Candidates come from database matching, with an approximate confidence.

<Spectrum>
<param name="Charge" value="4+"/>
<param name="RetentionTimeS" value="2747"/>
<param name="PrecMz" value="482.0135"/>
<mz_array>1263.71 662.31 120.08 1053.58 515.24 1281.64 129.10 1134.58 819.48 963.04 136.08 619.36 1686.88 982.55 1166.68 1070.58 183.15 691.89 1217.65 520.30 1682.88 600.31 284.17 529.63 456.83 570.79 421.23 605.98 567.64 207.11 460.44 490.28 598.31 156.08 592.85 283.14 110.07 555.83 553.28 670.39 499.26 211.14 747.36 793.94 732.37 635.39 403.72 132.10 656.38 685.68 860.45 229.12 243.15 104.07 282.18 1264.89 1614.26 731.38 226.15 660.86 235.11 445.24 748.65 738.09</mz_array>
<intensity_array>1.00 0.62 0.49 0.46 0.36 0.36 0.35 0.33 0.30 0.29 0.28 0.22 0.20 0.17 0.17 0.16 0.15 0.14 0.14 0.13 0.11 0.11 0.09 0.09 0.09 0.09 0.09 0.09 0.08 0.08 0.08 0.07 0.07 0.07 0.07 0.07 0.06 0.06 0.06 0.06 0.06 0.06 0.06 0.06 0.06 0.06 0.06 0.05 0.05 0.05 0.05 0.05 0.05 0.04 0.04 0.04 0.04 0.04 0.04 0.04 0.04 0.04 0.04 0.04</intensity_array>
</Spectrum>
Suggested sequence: KEEAGFPIAYSIVVHHK, 99%
Modifications: none
Calculated monoisotopic mass: 1924.0207 Da
Mass error: +2.2 ppm
Intensity explained: 56%
Bonds covered: 9 of 16
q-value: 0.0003
Protein: Beta-1,3-galactosyl-O-glycosyl-glycoprotein beta-1,6-N-acetylglucosaminyltransferase (GCNT1, Q92180)
Location: 116-132
Residues the ladder does not order: K1-G5, P7-I8, S11-I12, H16-K17
Identified fragments: H immonium at 110.07 | F immonium at 120.08 | y(1)-H2O at 129.10 | Y immonium at 136.08 | internal PI-CO at 183.15 | internal AY-CO at 207.11 | internal PI at 211.14 | internal AY at 235.11 | internal PIA at 282.18 | y(2) at 284.17 | y(3) at 421.23 | internal PIAY at 445.24 | b(5) at 515.24 | y(4) at 520.30 | y(5) at 619.36 | b(6) at 662.31 | y(7) at 819.48 | y(8) at 982.55 | y(9) at 1053.58 | y(11) at 1263.71

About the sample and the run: Origin (species): Bos taurus. Digestion enzyme: none used.